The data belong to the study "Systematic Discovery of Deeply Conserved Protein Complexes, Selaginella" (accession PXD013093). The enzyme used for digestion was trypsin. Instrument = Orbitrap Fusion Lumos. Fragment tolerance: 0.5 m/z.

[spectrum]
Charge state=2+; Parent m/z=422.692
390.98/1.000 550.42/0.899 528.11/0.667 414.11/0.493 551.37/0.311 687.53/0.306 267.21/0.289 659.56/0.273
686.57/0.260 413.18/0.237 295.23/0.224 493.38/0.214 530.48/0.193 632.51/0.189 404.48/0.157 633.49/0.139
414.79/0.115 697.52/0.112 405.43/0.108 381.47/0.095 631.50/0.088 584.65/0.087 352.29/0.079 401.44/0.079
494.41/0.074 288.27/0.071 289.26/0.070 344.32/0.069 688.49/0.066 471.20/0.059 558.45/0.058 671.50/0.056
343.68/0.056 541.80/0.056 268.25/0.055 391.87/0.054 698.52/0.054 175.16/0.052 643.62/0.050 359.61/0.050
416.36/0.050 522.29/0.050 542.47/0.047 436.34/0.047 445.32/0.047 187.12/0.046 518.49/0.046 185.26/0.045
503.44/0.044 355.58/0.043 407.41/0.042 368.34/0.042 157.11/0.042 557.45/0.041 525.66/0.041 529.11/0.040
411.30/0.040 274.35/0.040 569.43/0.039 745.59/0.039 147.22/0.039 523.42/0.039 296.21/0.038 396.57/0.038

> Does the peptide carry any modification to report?
Yes, list oxidation on M1.

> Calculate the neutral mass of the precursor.
843.369 Da. Working: subtract the proton mass 1.00728 from the m/z, then multiply by 2.

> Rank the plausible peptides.
1. M(ox)FGGFNR: 0.99

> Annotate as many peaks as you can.
y1	175.16
y2	289.26
y3	436.34
y4	493.38
y5	550.42
y6	697.52
b2	295.23
b3	352.29
a2	267.21
precursor-H2O++	414.11
y4 iso1	494.41
y5 iso1	551.37
y6 iso1	698.52

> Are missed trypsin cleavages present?
Missed cleavages: none.